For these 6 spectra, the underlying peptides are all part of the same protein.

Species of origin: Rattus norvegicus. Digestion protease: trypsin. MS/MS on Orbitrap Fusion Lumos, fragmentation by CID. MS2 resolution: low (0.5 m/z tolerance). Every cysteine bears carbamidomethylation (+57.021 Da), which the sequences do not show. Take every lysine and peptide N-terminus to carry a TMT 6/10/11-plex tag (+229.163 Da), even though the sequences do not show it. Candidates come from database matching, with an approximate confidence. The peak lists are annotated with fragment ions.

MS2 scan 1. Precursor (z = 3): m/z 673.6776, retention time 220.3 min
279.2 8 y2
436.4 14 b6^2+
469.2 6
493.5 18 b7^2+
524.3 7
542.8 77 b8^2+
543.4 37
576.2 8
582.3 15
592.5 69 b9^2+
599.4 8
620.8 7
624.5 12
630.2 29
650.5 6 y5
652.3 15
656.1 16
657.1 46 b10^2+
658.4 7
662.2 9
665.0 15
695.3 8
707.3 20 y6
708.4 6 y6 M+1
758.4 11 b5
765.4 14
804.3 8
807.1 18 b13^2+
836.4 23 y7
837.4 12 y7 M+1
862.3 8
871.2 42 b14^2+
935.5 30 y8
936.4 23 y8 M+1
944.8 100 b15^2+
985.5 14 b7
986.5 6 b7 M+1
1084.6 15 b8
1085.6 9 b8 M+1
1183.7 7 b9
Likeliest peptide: LGEDNINVVEGNEQFI [99%]

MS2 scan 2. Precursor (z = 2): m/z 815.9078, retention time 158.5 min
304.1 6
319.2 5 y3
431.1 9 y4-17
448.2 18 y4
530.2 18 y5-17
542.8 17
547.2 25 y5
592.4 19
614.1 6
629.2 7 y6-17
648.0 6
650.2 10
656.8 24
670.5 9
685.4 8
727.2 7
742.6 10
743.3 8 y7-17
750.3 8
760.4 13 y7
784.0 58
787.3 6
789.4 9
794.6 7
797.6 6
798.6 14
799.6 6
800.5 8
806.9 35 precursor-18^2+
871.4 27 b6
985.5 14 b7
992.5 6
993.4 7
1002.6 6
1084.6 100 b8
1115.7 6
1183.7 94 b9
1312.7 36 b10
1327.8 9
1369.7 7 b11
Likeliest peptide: LGEDNINVVEGNE [99%]

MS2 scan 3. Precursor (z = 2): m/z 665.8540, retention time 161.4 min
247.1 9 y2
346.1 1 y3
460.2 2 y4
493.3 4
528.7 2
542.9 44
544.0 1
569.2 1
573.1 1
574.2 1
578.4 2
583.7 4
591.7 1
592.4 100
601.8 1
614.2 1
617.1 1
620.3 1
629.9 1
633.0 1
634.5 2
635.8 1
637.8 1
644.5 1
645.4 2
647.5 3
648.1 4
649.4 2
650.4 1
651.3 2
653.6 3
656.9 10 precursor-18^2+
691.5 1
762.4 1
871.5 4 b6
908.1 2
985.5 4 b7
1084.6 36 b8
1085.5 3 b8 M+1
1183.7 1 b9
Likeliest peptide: LGEDNINVVE [99%]

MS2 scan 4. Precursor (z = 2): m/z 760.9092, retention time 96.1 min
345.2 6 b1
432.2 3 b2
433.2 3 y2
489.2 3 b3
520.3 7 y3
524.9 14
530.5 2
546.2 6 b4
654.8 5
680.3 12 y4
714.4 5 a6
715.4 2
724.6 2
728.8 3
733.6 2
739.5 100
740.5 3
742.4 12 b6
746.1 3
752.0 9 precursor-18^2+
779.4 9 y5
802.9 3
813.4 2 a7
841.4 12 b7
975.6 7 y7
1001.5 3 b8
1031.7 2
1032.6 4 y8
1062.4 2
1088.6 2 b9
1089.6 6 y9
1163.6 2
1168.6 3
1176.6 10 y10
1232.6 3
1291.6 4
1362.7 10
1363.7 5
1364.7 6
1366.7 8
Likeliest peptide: DSGGPVVCSGK [99%]

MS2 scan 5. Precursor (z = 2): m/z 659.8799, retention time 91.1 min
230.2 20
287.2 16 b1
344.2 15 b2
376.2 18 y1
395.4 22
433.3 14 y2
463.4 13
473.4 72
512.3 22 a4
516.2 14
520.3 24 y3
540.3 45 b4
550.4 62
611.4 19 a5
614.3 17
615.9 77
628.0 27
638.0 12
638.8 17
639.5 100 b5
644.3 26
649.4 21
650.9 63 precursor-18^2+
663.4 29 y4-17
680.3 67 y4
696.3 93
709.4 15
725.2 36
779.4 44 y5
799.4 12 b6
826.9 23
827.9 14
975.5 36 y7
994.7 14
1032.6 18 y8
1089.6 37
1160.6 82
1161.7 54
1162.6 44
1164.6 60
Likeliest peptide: GGPVVCSGK [99%]

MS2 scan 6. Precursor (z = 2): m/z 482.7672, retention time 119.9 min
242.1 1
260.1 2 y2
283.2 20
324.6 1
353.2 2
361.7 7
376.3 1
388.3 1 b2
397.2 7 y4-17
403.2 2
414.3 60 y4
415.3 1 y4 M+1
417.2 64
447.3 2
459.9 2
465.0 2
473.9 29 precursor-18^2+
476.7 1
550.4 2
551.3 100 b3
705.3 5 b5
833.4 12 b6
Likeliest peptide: SAYPGQI [98%]

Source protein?
Serine protease 1 (PRSS1, P00760, Bos taurus).

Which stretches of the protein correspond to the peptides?
LGEDNINVVE (73-82), LGEDNINVVEGNE (73-85), LGEDNINVVEGNEQFI (73-88), SAYPGQI (173-179), DSGGPVVCSGK (199-209), GGPVVCSGK (201-209).

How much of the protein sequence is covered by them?
Residue count: 34 covered of 246 total (14%).